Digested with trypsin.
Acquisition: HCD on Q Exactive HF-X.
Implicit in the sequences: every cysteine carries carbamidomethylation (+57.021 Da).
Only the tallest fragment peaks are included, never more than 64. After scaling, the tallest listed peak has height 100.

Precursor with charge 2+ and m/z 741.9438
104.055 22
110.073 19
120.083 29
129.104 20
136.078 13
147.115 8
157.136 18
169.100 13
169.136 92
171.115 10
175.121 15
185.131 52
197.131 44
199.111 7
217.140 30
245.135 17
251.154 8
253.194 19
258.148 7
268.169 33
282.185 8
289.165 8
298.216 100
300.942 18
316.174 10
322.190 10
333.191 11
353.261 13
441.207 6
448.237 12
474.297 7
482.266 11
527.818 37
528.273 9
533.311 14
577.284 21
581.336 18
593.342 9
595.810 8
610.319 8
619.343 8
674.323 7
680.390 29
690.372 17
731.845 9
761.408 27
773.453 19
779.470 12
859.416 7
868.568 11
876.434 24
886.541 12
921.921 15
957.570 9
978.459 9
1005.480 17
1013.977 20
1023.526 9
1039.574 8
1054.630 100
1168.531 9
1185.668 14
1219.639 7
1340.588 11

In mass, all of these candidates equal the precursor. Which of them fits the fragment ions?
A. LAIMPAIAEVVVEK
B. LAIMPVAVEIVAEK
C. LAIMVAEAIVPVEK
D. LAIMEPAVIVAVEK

A = LAIMPAIAEVVVEK. Per candidate, the matched b and y ions number 11 for A, 8 for B, 7 for C and 7 for D.

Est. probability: 0.99
Marked peaks: 147.115 y1 +K; 474.297 y4 +VVE; 773.453 y7 +AEV; 886.541 y8 +I; 957.570 y9 +A; 1054.630 y10 +P; 527.818 y10 2+; 1185.668 y11 +M; 593.342 y11 2+; 185.131 b2 +LA; 298.216 b3 +I; 129.104 y1-H2O; 258.148 y2-H2O; 157.136 a2; 282.185 PAI internal; 316.174 AIM internal; 482.266 PAIAE internal; 581.336 PAIAEV internal; 104.055 Imm-M